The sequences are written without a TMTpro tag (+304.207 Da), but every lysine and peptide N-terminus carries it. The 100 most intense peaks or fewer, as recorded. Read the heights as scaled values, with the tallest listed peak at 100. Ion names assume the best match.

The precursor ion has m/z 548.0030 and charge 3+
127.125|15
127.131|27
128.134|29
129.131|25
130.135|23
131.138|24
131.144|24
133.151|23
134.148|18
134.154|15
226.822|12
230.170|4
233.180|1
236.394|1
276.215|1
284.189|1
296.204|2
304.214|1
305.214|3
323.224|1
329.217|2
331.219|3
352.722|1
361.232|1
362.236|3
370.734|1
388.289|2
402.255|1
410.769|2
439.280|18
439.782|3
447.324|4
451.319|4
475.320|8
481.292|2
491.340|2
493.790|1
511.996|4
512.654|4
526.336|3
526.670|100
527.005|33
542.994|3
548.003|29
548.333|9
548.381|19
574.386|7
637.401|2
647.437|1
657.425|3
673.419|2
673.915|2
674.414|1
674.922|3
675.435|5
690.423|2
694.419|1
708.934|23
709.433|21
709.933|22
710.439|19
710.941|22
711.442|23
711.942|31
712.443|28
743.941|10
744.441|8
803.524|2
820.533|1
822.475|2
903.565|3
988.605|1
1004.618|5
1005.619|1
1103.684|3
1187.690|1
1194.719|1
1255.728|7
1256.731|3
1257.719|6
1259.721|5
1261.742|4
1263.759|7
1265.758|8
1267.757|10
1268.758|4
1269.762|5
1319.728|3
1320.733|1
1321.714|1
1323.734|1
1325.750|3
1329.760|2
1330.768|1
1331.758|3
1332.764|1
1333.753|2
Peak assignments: 304.21 -> y2^2 +KR, 361.23 -> y3^2 +N, 820.53 -> y4 +V, 410.77 -> y4^2, 362.24 -> b1 +G, 475.32 -> b2 +L, 574.39 -> b3 +V, 675.44 -> b4 +T, 822.48 -> b5 +M(ox), 352.72 -> y3-17^2, 402.26 -> y4-17^2, 903.57 -> y5-64, 1004.62 -> y6-64, 1103.68 -> y7-64, 657.43 -> b4-18, 447.32 -> a2, 647.44 -> a4, 526.67 -> precursor-64^3, 548.00 -> precursor^3, 305.21 -> cleaved tag, 127.13 -> tag reporter, 127.13 -> tag reporter, 128.13 -> tag reporter, 129.13 -> tag reporter, 130.14 -> tag reporter, 131.14 -> tag reporter, 131.14 -> tag reporter, 133.15 -> tag reporter, 134.15 -> tag reporter, 134.15 -> tag reporter, 527.01 -> precursor-64^3 iso1, 548.33 -> precursor^3 iso1, 1005.62 -> y6-64 iso1
Candidate: GLVTM(ox)VNKR
Match confidence: 90%
Modified residues: oxidation on M5; Formula: C59[13C]14H130N16[15N]4O19S; Error: -1.3 ppm; Matched intensity: 53%; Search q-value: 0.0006; Protein: Small ribosomal subunit protein uS15 (rpsO, Q6MMS3); Position in protein: 55-63; Observed mass: 1640.987 Da; Residues the ladder does not order: K8-R9

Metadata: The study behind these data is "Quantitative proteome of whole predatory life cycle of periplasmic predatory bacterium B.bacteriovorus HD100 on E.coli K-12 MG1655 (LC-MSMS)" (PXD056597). The sample is from Bdellovibrio bacteriovorus HD100. Sample conditions: strain: HD100 and K-12 MG1655; material: cell pellet; genotype: wild type; medium: Ca/HEPES buffer. Cleavage enzyme: trypsin. Tandem mass spectra were obtained on Orbitrap Fusion Lumos.